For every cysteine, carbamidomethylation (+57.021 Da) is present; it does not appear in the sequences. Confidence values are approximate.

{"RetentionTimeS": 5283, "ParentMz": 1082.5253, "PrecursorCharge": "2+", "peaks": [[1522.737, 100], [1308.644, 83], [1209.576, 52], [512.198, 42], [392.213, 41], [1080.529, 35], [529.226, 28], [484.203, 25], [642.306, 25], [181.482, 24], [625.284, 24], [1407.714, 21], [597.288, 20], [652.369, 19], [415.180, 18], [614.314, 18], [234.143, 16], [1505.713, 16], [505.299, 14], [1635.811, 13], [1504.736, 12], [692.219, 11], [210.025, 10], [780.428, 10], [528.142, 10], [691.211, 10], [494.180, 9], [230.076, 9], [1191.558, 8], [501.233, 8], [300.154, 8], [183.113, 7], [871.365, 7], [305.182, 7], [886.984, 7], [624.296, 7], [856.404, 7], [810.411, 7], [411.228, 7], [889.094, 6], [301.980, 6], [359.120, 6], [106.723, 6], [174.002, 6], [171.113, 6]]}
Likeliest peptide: LGEDNIN[Deamidated]VVEGNEQFISASK (prob. 99%)
Molecular formula: C92H146N24O36
Calculated mass: 2163.0332 Da
Matched intensity: 79%
Protein: Serine protease 1 (PRSS1, P00760)
Organism: Bos taurus
Neutral mass: 2163.036 Da
Residues whose order the peaks leave open: L1-G2, G11-E13, S19-K20
Identified fragments: 234.143 -> y2 +SK, 305.182 -> y3 +A, 392.213 -> y4 +S, 505.299 -> y5 +I, 652.369 -> y6 +F, 780.428 -> y7 +Q, 1080.529 -> y10 +GNE, 1209.576 -> y11 +E, 1308.644 -> y12 +V, 1407.714 -> y13 +V, 1522.737 -> y14 +N[Deamidated], 1635.811 -> y15 +I, 171.113 -> b2 +LG, 300.154 -> b3 +E, 415.180 -> b4 +D, 529.226 -> b5 +N, 642.306 -> b6 +I, 856.404 -> b8 +N[Deamidated]V, 1191.558 -> y11-H2O, 1504.736 -> y14-H2O, 1505.713 -> y14-NH3, 512.198 -> b5-NH3, 624.296 -> b6-H2O, 625.284 -> b6-NH3, 501.233 -> a5, 614.314 -> a6, 230.076 -> internal DN, 359.120 -> internal EDN

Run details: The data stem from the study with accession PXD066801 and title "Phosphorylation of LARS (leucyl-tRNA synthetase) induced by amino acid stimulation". Derived from Homo sapiens. Conditions of this sample: strain: HEK293T; material: cells; genotype: overexpression of FLAG-tagged LARS; extract: anti-FLAG affinity purification, in-gel digest of LARS band. Proteolysis: trypsin. MS instrument: Orbitrap Eclipse.